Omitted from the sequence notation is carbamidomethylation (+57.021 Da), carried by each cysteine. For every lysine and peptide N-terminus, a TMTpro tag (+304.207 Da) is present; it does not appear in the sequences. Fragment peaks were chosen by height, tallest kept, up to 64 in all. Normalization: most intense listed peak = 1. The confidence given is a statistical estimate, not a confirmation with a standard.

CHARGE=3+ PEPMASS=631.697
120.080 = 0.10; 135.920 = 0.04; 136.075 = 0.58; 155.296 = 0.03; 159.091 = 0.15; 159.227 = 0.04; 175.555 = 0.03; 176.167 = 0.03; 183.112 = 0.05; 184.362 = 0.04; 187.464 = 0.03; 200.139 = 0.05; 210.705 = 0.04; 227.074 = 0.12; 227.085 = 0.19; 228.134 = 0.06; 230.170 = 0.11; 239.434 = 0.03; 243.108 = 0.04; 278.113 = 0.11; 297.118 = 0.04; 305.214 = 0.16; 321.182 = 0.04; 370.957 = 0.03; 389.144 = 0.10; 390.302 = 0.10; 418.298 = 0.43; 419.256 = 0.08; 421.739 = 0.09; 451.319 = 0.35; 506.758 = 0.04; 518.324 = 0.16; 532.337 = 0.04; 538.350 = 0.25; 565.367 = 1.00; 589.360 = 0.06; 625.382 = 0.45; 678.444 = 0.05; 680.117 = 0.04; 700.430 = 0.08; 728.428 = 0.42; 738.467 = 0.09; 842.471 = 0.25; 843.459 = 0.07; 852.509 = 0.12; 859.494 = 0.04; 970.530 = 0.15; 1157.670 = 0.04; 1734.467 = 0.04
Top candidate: IFYNQANLSSK, probability 99%
Modified residues: only the fixed ones; Chemical formula: C74[13C]14H139N17[15N]4O24; Intensity explained: 72%; Cleavages seen: 10 of 10; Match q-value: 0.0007; Observed mass: 1892.069 Da; Stretches of unproven order: none
Peak annotations: imm. F at 120.080, imm. Y at 136.075, int NL-28 at 200.139, int NL at 228.134, int NQ at 243.108, int YN at 278.113, tag ion at 305.214, a1 at 390.302, b1 at 418.298, y1 at 451.319, y2 at 538.350, b2 at 565.367, y3 at 625.382, a3 at 700.430, b3 at 728.428, y4 at 738.467, b4 at 842.471, y5 at 852.509, b5 at 970.530

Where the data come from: Protease: trypsin. Data were collected on Orbitrap Exploris 480. Fragment m/z values are singly charged equivalents where a charge could be assigned, and as recorded otherwise.